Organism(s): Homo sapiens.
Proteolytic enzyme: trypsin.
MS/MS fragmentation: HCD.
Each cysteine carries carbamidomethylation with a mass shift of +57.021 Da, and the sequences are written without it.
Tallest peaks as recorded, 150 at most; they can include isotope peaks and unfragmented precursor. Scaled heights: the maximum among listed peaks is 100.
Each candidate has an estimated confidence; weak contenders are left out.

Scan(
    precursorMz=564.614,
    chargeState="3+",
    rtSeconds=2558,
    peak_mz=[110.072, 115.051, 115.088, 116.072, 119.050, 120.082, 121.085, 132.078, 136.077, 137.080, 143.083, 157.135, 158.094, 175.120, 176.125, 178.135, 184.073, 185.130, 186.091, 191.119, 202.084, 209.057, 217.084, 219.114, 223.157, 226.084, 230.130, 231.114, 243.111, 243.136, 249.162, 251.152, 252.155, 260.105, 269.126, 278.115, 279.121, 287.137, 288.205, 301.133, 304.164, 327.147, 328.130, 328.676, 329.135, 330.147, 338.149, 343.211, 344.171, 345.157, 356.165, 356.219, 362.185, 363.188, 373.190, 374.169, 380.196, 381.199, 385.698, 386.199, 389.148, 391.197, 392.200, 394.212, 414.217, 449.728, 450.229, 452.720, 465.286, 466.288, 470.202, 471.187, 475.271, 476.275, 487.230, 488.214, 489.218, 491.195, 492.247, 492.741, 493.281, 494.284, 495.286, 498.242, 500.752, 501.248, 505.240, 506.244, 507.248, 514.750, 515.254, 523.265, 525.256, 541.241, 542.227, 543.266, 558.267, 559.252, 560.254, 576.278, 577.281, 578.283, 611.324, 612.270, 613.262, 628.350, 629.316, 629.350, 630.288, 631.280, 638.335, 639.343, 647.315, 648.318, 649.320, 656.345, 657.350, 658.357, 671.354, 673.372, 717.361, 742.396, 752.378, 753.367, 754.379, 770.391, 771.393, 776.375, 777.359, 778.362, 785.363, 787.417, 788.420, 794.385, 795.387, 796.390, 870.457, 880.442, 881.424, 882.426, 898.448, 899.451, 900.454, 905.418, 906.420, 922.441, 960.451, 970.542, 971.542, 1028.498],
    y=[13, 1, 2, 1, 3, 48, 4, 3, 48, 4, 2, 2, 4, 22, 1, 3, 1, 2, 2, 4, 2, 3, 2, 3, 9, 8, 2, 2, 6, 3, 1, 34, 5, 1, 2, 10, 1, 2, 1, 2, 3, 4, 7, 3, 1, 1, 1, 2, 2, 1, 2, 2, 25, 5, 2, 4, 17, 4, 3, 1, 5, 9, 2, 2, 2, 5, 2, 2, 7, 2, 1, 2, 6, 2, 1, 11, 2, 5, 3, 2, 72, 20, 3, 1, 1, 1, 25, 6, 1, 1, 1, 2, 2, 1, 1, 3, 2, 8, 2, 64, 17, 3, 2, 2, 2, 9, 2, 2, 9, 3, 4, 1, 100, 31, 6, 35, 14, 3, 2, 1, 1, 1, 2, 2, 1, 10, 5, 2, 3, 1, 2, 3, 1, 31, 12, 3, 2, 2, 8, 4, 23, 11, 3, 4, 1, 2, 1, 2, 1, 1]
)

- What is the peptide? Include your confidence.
  1. HLELYNQFAANSER (very strong, 99%)

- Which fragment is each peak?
  175.120 y1 | 304.164 y2 | 391.197 y3 | 505.240 y4 | 576.278 y5 | 647.315 y6 | 794.385 y7 | 922.441 y8 | 251.152 b2 | 380.196 b3 | 493.281 b4 | 656.345 b5 | 328.676 b5^2 | 770.391 b6 | 385.698 b6^2 | 898.448 b7 | 449.728 b7^2 | 523.265 b8^2 | 158.094 y1-17 | 287.137 y2-17 | 373.190 y3-18 | 374.169 y3-17 | 487.230 y4-18 | 488.214 y4-17 | 558.267 y5-18 | 559.252 y5-17 | 630.288 y6-17 | 776.375 y7-18 | 777.359 y7-17 | 905.418 y8-17 | 452.720 y8-18^2 | 362.185 b3-18 | 475.271 b4-18 | 638.335 b5-18 | 752.378 b6-18 | 753.367 b6-17 | 880.442 b7-18 | 881.424 b7-17 | 1028.498 b8-17 | 514.750 b8-17^2 | 223.157 a2 | 465.286 a4 | 628.350 a5 | 742.396 a6 | 870.457 a7 | 115.088 internal-AA-28 | 143.083 internal-AA | 184.073 internal-NS-18 | 186.091 internal-AN | 191.119 internal-FA-28 | 202.084 internal-NS | 217.084 internal-SE | 219.114 internal-FA | 243.111 internal-NQ | 243.136 internal-LE | 278.115 internal-YN | 356.219 internal-LEL | 110.072 Imm-H | 120.082 Imm-F | 136.077 Imm-Y | 121.085 Imm-F iso1 | 137.080 Imm-Y iso1 | 176.125 y1 iso1 | 252.155 b2 iso1 | 279.121 internal-YN iso1 | 363.188 b3-18 iso1 | 381.199 b3 iso1 | 386.199 b6^2 iso1 | 392.200 y3 iso1 | 450.229 b7^2 iso1 | 466.288 a4 iso1 | 476.275 b4-18 iso1 | 489.218 y4-17 iso1 | 494.284 b4 iso1 | 495.286 b4 iso2 | 506.244 y4 iso1 | 507.248 y4 iso2 | 515.254 b8-17^2 iso1 | 560.254 y5-17 iso1 | 577.281 y5 iso1 | 578.283 y5 iso2 | 629.350 a5 iso1 | 639.343 b5-18 iso1 | 648.318 y6 iso1 | 649.320 y6 iso2 | 657.350 b5 iso1 | 658.357 b5 iso2 | 771.393 b6 iso1 | 778.362 y7-17 iso1 | 795.387 y7 iso1 | 796.390 y7 iso2 | 882.426 b7-17 iso1 | 899.451 b7 iso1 | 900.454 b7 iso2 | 906.420 y8-17 iso1